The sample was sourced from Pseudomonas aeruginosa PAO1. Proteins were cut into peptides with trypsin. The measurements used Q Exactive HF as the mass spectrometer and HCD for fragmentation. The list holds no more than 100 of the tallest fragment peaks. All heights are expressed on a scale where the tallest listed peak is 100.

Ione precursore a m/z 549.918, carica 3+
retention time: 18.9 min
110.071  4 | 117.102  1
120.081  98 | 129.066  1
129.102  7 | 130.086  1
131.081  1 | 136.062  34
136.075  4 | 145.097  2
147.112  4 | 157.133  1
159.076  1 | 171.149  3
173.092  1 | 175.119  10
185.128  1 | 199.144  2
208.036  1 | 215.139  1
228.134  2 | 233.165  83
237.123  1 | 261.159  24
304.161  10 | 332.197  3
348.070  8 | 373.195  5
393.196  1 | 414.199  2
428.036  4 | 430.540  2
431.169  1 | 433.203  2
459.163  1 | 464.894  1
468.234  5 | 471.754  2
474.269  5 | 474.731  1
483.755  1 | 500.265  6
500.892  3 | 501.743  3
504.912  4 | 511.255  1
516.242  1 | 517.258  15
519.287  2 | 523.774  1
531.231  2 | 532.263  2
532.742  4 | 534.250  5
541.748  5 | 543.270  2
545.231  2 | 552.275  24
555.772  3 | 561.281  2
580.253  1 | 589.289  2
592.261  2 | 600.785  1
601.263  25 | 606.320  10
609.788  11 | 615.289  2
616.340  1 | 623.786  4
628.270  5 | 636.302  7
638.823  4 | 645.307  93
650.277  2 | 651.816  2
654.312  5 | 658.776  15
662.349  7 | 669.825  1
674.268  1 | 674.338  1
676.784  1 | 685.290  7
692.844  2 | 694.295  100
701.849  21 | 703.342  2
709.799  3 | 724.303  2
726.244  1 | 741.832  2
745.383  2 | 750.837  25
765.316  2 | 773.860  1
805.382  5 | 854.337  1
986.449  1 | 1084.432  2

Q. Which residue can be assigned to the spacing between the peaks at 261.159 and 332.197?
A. A residue mass of 71.037, that of alanine (A), matches the observed gap of 71.038.

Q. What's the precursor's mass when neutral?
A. Evaluating 3 × (m/z − 1.00728) gives 1646.732 Da.

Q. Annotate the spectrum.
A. 120.081 = immonium F | 157.133 = int(LA-CO) | 175.119 = y1+ | 185.128 = int(LA) | 233.165 = a2+ | 261.159 = b2+ | 304.161 = y2+ | 332.197 = b3+ | 373.195 = y6-H3PO4++ | 433.203 = y3+ | 500.892 = y12+++ | 516.242 = b5-H2O+ | 517.258 = precursor-H3PO4+++ | 534.250 = b5+ | 552.275 = y9-H3PO4++ | 592.261 = y9-H2O++ | 601.263 = y9++ | 609.788 = y10-H3PO4++ | 645.307 = y11-H3PO4++ | 658.776 = y10++ | 662.349 = y5+ | 685.290 = y11-H2O++ | 694.295 = y11++ | 701.849 = y12-H3PO4++ | 741.832 = y12-H2O++ | 745.383 = y6-H3PO4+ | 750.837 = y12++ | 805.382 = b7+

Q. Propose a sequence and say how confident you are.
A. {"FLADSRDT(ph)KTEER": "firm, 98%"}